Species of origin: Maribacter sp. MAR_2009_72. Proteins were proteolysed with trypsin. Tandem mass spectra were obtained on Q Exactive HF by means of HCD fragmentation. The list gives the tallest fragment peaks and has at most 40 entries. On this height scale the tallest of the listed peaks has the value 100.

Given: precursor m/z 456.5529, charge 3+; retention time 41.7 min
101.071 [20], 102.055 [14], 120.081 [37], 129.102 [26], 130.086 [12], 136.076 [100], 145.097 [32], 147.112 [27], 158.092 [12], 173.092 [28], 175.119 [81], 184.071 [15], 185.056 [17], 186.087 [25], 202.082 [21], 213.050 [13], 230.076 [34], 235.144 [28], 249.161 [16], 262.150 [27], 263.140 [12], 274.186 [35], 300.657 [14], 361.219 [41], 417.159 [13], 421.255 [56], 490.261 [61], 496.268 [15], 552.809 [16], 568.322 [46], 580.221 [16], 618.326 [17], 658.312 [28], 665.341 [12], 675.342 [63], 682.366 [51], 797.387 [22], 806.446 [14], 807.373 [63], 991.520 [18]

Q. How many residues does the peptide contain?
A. 12 residues in total.

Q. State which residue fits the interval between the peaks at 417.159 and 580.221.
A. Observed difference: 163.062. Matching residue: tyrosine (Y). Residue mass: 163.063.

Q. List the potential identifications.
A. TAEDYLGQEVSR
Confidence in the match: 0.99

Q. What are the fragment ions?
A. {"Q immonium": 101.071, "E immonium": 102.055, "Y immonium": 136.076, "a2": 145.097, "y1-NH3": 158.092, "b2": 173.092, "y1": 175.119, "internal GQ": 186.087, "y2": 262.150, "y5-H2O^2": 300.657, "y3": 361.219, "b4": 417.159, "y4": 490.261, "b5": 580.221, "y5": 618.326, "y6-NH3": 658.312, "y6": 675.342}

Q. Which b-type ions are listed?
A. b2, b4 and b5.

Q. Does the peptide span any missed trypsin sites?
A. No, none.

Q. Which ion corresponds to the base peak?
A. The ion Y immonium gives the peak at m/z 136.076; it corresponds to the immonium ion of tyrosine.